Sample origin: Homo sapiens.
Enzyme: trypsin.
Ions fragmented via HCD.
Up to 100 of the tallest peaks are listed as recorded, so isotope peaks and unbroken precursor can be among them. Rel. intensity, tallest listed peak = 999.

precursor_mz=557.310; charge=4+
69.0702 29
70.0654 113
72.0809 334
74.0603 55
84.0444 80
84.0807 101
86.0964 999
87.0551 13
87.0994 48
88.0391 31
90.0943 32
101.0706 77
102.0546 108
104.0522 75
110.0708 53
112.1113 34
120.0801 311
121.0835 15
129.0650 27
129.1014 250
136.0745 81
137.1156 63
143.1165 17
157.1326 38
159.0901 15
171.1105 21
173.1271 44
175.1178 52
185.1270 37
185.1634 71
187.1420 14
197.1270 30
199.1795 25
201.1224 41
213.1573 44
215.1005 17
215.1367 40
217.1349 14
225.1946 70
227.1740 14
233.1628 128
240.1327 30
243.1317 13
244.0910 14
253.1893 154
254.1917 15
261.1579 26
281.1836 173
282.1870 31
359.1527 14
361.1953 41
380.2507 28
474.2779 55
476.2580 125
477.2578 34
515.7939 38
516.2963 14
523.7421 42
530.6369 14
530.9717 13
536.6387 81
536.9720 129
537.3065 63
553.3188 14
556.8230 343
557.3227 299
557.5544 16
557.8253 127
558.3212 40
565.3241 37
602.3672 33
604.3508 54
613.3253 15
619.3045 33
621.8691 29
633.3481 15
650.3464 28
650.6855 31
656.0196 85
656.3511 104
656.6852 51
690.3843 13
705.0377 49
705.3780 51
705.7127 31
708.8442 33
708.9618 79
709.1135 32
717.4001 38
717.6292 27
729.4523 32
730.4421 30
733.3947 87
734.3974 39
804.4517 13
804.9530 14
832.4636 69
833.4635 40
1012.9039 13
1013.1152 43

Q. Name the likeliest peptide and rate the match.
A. LFKDDIRYLLTMDKLWR, probability 99%

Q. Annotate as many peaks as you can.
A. 175.1178 is y1, 361.1953 is y2, 474.2779 is y3, 602.3672 is y4, 717.4001 is y5, 804.4517 is y12++, 536.6387 is y12+++, 613.3253 is y14+++, 656.0196 is y15+++, 705.0377 is y16+++, 261.1579 is b2, 619.3045 is b5, 233.1628 is a2, 359.1527 is KDD internal, 74.0603 is immonium T, 84.0807 is immonium K-NH3, 86.0964 is immonium L/I, 88.0391 is immonium D, 104.0522 is immonium M, 120.0801 is immonium F, 136.0745 is immonium Y, 159.0901 is immonium W, 87.0994 is immonium L/I isotope, 121.0835 is immonium F isotope, 536.9720 is y12+++ isotope, 537.3065 is y12+++ 2nd isotope, 656.3511 is y15+++ isotope, 656.6852 is y15+++ 2nd isotope, 705.3780 is y16+++ isotope, 705.7127 is y16+++ 2nd isotope, 804.9530 is y12++ isotope